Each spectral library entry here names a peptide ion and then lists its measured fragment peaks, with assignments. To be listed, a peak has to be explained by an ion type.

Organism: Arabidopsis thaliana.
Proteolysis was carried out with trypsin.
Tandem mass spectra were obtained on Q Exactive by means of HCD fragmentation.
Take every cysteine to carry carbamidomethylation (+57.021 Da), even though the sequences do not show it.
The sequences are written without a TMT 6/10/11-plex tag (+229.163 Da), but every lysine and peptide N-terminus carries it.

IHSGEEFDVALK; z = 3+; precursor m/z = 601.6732
171.11   2 internal-VA
187.07   3 internal-GE
187.11   4 internal-DV-CO
215.10   2 internal-DV
230.17   16 tag ion
240.66   5 b2++
241.08   2 internal-EE-H2O
259.09   2 internal-EE
263.10   4 internal-FD
274.10   3 internal-SGE
275.17   3 b3-H2O++
284.18   5 b3++
303.68   7 b4-H2O++
312.69   10 b4++
315.26   5 a1
316.11   2 internal-GEE
343.25   13 b1
368.20   4 b5-H2O++
376.28   52 y1
377.21   36 b5++
403.15   3 internal-SGEE
432.72   9 b6-H2O++
441.73   60 b6++
452.32   3 a2
480.31   24 b2
489.36   63 y2
506.26   3 b7-H2O++
515.26   12 b7++
560.40   88 y3
563.77   15 b8-H2O++
567.35   11 b3
572.78   100 b8++
622.31   3 b9++
624.37   8 b4
659.47   23 y4
725.42   6 a5
753.41   19 b5
774.49   20 y5
854.46   5 a6
882.45   18 b6
921.56   6 y6
1029.52   2 b7
1050.60   2 y7
1144.55   14 b8
Reliability: 99%

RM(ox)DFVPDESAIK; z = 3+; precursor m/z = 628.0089
185.09   8 internal-PD-CO
213.09   28 internal-PD
230.17   27 tag ion
324.67   76 b3++
342.13   16 internal-PDE
376.27   98 y1
398.20   32 b4++
447.74   27 b5++
489.36   74 y2
494.78   17 y7++
553.77   36 b7++
560.40   53 y3
584.34   18 b3-CH4SO
606.68   100 precursor-CH4SO+++
618.29   10 b8++
631.30   9 b3-NH3
647.43   65 y4
648.33   10 b3
661.82   14 b9++
731.40   23 b4-CH4SO
758.46   14 y5-H2O
776.47   67 y5
795.40   14 b4
830.47   42 b5-CH4SO
866.48   16 a5
877.44   13 b5-NH3
891.50   44 y6
894.47   21 b5
988.55   94 y7
1042.55   12 b7-CH4SO
1234.69   12 y9
Reliability: 99%